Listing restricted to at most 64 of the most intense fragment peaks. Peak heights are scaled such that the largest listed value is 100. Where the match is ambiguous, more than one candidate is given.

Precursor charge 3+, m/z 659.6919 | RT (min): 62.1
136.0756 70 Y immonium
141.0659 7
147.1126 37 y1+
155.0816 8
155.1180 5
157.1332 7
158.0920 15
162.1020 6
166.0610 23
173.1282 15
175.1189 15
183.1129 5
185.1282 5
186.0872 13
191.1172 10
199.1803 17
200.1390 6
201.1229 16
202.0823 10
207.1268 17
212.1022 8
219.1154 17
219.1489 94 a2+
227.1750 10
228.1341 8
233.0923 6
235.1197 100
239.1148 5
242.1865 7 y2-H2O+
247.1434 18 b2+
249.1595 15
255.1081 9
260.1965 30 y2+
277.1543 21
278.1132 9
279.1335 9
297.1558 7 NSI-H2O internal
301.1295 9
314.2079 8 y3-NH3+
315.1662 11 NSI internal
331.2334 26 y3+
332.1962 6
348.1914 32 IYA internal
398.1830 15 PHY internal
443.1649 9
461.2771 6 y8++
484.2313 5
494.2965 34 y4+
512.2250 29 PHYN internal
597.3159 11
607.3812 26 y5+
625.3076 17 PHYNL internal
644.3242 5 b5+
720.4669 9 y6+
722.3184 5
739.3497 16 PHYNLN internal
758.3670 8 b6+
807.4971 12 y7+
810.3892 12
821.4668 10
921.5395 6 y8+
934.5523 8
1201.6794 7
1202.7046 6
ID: FVPHYNLNANSIIYALK (tentative, 50%) / FVPHYNLNANSILYALK (tentative, 50%)

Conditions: Digest: trypsin. The peptide ions were fragmented by HCD.